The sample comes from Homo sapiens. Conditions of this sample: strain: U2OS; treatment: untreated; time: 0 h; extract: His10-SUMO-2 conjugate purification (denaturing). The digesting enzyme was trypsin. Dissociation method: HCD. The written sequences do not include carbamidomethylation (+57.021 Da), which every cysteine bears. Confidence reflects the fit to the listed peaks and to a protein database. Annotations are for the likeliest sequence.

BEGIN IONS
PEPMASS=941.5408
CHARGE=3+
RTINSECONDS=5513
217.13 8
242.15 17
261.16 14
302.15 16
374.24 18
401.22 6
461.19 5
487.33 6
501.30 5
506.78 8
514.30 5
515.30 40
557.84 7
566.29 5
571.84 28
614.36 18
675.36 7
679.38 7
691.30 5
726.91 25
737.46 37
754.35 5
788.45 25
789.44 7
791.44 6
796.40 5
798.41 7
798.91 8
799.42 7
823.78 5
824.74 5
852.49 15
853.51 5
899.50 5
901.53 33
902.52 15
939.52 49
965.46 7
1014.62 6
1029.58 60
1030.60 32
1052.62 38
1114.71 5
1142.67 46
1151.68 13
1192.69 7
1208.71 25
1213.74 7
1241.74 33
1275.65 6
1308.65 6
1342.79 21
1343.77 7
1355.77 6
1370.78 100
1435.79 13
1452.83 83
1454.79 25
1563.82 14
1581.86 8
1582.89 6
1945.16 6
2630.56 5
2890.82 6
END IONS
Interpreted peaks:
1370.78	b11
1452.83	y13
1029.58	b8
939.52	y8
1142.67	b9
515.30	b8²⁺
1052.62	y9
737.46	y6
901.53	b7
1241.74	b10
571.84	b9²⁺
788.45	b6
726.91	y13²⁺
1208.71	y11
1342.79	a11
374.24	y3
242.15	internal QL
302.15	internal PFG
852.49	y7
261.16	y2
1151.68	y10
1435.79	y13-NH3
1581.86	y14
506.78	b8-NH3²⁺
1213.74	a10
675.36	b5
1355.77	y12
401.22	internal PFGV
487.33	y4
791.44	y14²⁺
514.30	internal PFGVI
Best match: NLRYQLLQLVEPFGVISN(deam)HLILNK
Conf.: firm, 99%
Chemical formula: C131H212N34O35 | Explained intensity: 75% | Bond coverage: 17 of 23 | Protein match: Matrin-3 (MATR3, P43243) | Protein positions: 410-433 | Protein's organism: Homo sapiens | Observed mass: 2821.601 Da | Order taken from the database: N1-Q5, H19-L20, N23-K24